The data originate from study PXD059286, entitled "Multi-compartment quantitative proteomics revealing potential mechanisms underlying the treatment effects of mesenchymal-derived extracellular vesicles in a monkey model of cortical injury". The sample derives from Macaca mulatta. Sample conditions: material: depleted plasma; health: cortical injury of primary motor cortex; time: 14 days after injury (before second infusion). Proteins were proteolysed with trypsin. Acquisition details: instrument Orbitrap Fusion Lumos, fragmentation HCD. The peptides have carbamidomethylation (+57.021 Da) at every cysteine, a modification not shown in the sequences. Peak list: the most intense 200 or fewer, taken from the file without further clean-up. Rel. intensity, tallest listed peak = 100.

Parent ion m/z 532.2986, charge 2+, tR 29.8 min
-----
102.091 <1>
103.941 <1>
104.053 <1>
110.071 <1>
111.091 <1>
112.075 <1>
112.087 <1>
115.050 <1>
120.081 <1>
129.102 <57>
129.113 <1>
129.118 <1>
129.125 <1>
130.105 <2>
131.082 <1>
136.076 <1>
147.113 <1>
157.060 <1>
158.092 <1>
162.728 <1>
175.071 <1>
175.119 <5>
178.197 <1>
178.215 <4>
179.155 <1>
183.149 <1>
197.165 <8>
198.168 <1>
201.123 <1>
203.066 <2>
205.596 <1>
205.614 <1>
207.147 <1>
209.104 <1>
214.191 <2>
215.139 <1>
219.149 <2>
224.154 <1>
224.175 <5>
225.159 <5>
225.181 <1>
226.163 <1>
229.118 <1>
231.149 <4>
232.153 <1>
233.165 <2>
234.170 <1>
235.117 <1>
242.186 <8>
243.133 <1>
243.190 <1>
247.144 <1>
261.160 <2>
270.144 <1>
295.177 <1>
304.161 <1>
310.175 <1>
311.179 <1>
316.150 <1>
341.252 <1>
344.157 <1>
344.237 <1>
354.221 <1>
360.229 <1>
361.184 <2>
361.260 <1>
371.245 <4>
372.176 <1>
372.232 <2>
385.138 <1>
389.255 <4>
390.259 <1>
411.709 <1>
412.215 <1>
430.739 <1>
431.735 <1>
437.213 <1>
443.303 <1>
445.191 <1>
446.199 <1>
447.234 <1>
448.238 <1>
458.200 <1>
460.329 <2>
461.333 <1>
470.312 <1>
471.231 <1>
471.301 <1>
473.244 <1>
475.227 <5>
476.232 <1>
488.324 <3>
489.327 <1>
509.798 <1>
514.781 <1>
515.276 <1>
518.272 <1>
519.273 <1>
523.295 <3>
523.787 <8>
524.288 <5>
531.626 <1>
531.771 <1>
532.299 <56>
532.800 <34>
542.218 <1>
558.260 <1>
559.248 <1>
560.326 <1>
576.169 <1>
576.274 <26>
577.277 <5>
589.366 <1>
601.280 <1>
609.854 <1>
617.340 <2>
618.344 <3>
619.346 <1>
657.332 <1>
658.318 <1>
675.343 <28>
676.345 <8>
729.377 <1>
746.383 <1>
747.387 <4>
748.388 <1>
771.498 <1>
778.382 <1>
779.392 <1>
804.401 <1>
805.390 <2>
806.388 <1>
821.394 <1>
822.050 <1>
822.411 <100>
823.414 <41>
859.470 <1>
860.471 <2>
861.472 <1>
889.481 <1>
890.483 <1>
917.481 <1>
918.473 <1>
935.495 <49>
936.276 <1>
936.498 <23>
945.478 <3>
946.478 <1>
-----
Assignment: KLFVTNGER (confidence 0.99)
Modified residues: none | Monoisotopic mass: 1062.5822 Da | Precursor mass error: +0.4 ppm | Matched intensity: 78% | Bond coverage: 8 of 8 | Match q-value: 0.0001 | Observed mass: 1062.583 Da | Order not fixed by the main ion series: none
Marked peaks: 112.087 R-NH3 immonium; 120.081 F immonium; 129.113 R immonium; 158.092 y1-NH3; 175.119 y1; 201.123 internal-VT; 214.191 a2; 219.149 internal-FV-CO; 224.175 b2-H2O; 225.159 b2-NH3; 225.181 b2-H2O 13C; 226.163 b2-NH3 13C; 233.165 internal-LF-CO; 234.170 internal-LF-CO 13C; 242.186 b2; 243.190 b2 13C; 247.144 internal-FV; 261.160 internal-LF; 304.161 y2; 344.157 y3-NH3; 360.229 internal-LFV; 361.184 y3; 361.260 a3; 371.245 b3-H2O; 372.232 b3-NH3; 389.255 b3; 390.259 b3 13C; 411.709 y7++; 412.215 y7++ 13C; 458.200 y4-NH3; 460.329 a4; 461.333 a4 13C; 470.312 b4-H2O; 471.301 b4-NH3; 475.227 y4; 476.232 y4 13C; 488.324 b4; 489.327 b4 13C; 523.295 parent-H2O++; 523.787 parent-NH3++; 524.288 parent-NH3++ 13C; 532.299 parent++; 532.800 parent++ 13C; 558.260 y5-H2O; 559.248 y5-NH3; 576.274 y5; 577.277 y5 13C; 589.366 b5; 657.332 y6-H2O; 658.318 y6-NH3; 675.343 y6; 676.345 y6 13C; 804.401 y7-H2O; 805.390 y7-NH3; 806.388 y7-NH3 13C; 822.411 y7; 823.414 y7 13C; 889.481 b8; 890.483 b8 13C; 917.481 y8-H2O; 918.473 y8-NH3; 935.495 y8; 936.498 y8 13C
Likely co-fragmented peptide: SDLEVAHYK, 2+, precursor 531.27. Ions: 147.113 y1; 203.066 b2; 310.175 y2; 316.150 b3; 445.191 b4; 447.234 y3; 518.272 y4; 617.340 y5; 746.383 y6; 859.470 y7